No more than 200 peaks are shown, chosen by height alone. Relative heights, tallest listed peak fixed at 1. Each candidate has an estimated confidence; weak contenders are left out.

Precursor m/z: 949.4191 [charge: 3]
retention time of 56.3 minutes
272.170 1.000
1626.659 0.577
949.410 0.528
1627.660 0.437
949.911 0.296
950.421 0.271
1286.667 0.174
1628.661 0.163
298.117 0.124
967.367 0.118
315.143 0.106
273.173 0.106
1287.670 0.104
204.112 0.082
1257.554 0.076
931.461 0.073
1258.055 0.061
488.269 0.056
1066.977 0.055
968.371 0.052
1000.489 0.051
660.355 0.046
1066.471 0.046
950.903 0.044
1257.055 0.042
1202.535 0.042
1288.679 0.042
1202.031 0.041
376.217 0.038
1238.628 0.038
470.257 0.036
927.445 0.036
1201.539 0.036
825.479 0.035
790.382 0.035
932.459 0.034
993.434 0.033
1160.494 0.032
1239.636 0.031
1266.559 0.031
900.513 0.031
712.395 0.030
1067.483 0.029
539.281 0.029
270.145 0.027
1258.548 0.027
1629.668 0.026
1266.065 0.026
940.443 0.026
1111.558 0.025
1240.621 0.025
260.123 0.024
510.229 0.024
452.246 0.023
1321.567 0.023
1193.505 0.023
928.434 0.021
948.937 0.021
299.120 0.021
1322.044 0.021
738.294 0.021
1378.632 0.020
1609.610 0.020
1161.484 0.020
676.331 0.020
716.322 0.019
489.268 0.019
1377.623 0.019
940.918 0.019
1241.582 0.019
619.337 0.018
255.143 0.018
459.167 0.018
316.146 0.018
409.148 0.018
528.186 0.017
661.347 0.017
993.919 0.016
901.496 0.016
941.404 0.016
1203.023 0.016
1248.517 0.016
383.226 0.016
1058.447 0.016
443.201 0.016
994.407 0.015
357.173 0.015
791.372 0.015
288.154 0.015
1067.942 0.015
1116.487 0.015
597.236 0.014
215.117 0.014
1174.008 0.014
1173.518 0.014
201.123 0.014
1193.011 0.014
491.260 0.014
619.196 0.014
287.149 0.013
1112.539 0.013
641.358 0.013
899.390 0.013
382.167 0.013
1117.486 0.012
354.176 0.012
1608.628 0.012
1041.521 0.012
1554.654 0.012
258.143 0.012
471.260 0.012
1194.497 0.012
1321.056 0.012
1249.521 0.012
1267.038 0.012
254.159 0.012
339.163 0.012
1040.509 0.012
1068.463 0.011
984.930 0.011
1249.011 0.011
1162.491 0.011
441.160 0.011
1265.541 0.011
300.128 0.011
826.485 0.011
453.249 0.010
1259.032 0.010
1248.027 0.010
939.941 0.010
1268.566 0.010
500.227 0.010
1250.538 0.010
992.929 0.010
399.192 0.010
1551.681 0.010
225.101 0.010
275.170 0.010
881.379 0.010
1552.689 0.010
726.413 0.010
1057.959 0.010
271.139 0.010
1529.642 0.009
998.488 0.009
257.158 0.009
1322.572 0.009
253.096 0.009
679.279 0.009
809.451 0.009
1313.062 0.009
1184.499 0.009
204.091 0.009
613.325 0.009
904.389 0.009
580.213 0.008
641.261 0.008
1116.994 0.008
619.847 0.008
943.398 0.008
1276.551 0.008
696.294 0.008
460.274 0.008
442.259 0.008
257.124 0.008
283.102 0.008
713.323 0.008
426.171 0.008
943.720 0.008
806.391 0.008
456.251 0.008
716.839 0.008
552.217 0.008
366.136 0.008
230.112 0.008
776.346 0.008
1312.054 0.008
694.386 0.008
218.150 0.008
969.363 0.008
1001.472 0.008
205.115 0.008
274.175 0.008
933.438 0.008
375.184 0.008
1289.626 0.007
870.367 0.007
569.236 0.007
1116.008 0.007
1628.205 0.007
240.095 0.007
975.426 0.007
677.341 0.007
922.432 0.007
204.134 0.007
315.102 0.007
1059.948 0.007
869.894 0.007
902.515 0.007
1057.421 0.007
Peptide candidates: {"WQEGNVFS(+27.99)C(+57.02)SVM(+15.99)HEALHNHYTQK": 0.45, "WQEGNVFSC(+57.02)S(+27.99)VM(+15.99)HEALHNHYTQK": 0.40}
Source protein: Immunoglobulin heavy constant gamma 4 (IGHG4, P01861) | Location: 297-319 | Precursor neutral mass: 2845.235 Da
Ions assigned (best match): 257.158: y2-H2O, 258.143: y2-NH3, 270.145: y4²⁺, 275.170: y2, 287.149: a2, 298.117: b2-NH3, 299.120: b2-NH3 13C, 315.143: b2, 316.146: b2 13C, 376.217: y3, 426.171: b3-H2O, 539.281: y4, 597.236: b5-H2O, 676.331: y5, 677.341: y5 13C, 696.294: b6-H2O, 790.382: y6, 927.445: y7, 943.398: parent-H2O³⁺, 949.410: parent³⁺, 984.930: y16-NH3²⁺, 993.434: y16²⁺, 1040.509: y8, 1041.521: y8 13C, 1057.959: y17-H2O²⁺, 1058.447: y17-NH3²⁺, 1111.558: y9, 1116.487: y18²⁺, 1116.994: y18²⁺ 13C, 1173.518: y19²⁺, 1193.011: y20-H2O²⁺, 1193.505: y20-NH3²⁺, 1240.621: y10, 1257.554: y21-H2O²⁺, 1258.055: y21-H2O²⁺ 13C, 1258.548: y21-H2O²⁺ 13C2, 1321.567: y22-H2O²⁺, 1322.044: y22-NH3²⁺

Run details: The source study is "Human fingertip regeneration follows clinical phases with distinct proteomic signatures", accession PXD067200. Sample organism: Homo sapiens. Sample conditions: material: wound fluid; clinical group: fingertip amputation wound; treatment: silicone finger cap. Proteolytic enzyme: trypsin. Instrument used: Q Exactive HF.